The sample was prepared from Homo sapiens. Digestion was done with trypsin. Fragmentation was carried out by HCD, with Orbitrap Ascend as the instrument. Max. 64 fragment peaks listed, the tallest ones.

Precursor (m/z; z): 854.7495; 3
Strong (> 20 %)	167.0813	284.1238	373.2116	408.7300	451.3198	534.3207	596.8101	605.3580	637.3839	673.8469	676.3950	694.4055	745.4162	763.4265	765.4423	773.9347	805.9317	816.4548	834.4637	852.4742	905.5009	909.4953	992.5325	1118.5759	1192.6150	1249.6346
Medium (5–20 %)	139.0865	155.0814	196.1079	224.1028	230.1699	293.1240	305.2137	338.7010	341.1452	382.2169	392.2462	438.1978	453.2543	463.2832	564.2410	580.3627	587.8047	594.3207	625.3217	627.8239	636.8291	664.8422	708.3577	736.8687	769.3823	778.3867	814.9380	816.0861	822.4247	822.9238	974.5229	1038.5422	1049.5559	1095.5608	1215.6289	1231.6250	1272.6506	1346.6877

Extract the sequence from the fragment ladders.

The precursor appears at m/z 854.7495 with charge 3+; its neutral mass is 2561.227 Da.

y ladder from the C-terminus, baseline water + proton = 19.018:
y1 451.3198: +432.3020 = K(+304.21)
y2 580.3627: +129.0429 = E
y3 637.3839: +57.0212 = G
y4 694.4055: +57.0216 = G
y5 765.4423: +71.0368 = A
y6 852.4742: +87.0319 = S
y7 909.4953: +57.0211 = G
y8 1038.5422: +129.0469 = E
y9 1095.5608: +57.0186 = G
y10 1192.6150: +97.0542 = P
y11 1249.6346: +57.0196 = G
y12 1346.6877: +97.0531 = P
Last y ion to whole peptide (MH+): 1215.55 = a gap of unknown composition

From the N-terminus, the b series, with one proton (1.007) as its origin:
b1 392.2462: +391.2389 = S with the terminal +304.21
b2 463.2832: +71.0370 = A
b3 534.3207: +71.0375 = A
b4 605.3580: +71.0373 = A
b5 676.3950: +71.0370 = A
b6 763.4265: +87.0315 = S
b7 834.4637: +71.0372 = A
b8 905.5009: +71.0372 = A
b9 992.5325: +87.0316 = S
b10 1049.5559: +57.0234 = G

Between the cleavages of b 1049.5559 and y 1346.6877, by the precursor mass: 167.00 = S(+79.97)

The matched peptide is [TMTpro]-SAAAASAASGS[Phospho]PGPGEGSAGGEK[TMTpro], calculated mass 2561.226 Da.

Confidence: 99%
What each peak is:
int. PG 155.0814
int. PGE 284.1238
intact tag 305.2137
y(4)-H2O++ 338.7010
int. GPGE 341.1452
b(1) 392.2462
int. PGPGE 438.1978
y(1) 451.3198
b(2) 463.2832
b(3) 534.3207
y(2) 580.3627
y(10)-H2O++ 587.8047
y(10)++ 596.8101
b(4) 605.3580
y(11)++ 625.3217
y(3) 637.3839
y(12)-H2O++ 664.8422
y(12)++ 673.8469
b(5) 676.3950
y(4) 694.4055
y(13)-H3PO4++ 708.3577
y(14)-H3PO4++ 736.8687
b(6)-H2O 745.4162
b(6) 763.4265
y(5) 765.4423
b(7)-H2O 816.4548
b(7) 834.4637
y(6) 852.4742
b(8) 905.5009
y(7) 909.4953
b(9)-H2O 974.5229
b(9) 992.5325
y(8) 1038.5422
b(10) 1049.5559
y(9) 1095.5608
b(11)-H3PO4 1118.5759
y(10) 1192.6150
b(12)-H3PO4 1215.6289
y(11)-H2O 1231.6250
y(11) 1249.6346
b(13)-H3PO4 1272.6506
y(12) 1346.6877